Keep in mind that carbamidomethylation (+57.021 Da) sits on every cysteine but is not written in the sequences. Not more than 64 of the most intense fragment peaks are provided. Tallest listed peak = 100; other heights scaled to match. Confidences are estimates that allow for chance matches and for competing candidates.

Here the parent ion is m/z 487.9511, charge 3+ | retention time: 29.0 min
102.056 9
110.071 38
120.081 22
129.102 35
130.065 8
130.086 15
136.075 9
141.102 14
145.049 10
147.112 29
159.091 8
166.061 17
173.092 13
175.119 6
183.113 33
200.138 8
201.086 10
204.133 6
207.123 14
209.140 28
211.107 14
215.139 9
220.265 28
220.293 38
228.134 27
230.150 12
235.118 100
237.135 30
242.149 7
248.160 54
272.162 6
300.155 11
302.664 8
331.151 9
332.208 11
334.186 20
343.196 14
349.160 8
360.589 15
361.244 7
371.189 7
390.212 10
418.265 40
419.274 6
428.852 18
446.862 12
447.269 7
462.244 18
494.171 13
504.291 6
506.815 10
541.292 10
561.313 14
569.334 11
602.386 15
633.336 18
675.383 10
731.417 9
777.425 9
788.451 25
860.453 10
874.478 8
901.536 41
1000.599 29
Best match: INPHVLGEIAGITK
Certainty: 99%
Error: -2.5 ppm | Explained intensity: 51% | From protein: Exported protein 3 (PF3D7_1024800, Q8IJF6) | Protein positions: 912-925 | Protein's organism: Plasmodium falciparum | Neutral mass: 1460.831 Da | Residues the ladder does not order: I1-N2, I9-A10
Annotated peaks: 147.11 y1, 248.16 y2, 361.24 y3, 418.27 y4, 602.39 y6, 788.45 y8, 901.54 y9, 1000.60 y10, 569.33 y11++, 228.13 b2, 462.24 b4, 561.31 b5, 731.42 b7, 860.45 b8, 129.10 y1-H2O, 130.09 y1-NH3, 230.15 y2-H2O, 211.11 b2-NH3, 200.14 a2, 242.15 internal IAG, 272.16 internal GIT, 300.16 internal LGE, 334.19 internal PHV, 343.20 internal AGIT, 349.16 internal NPH, 371.19 internal GEIA, 447.27 internal PHVL, 504.29 internal PHVLG, 633.34 internal PHVLGE, 102.06 imm. E, 110.07 imm. H

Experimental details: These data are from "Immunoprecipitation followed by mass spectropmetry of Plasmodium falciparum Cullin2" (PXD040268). The material is from Plasmodium falciparum 3D7. enzyme=trypsin. Instrument and fragmentation method: Q Exactive HF, HCD.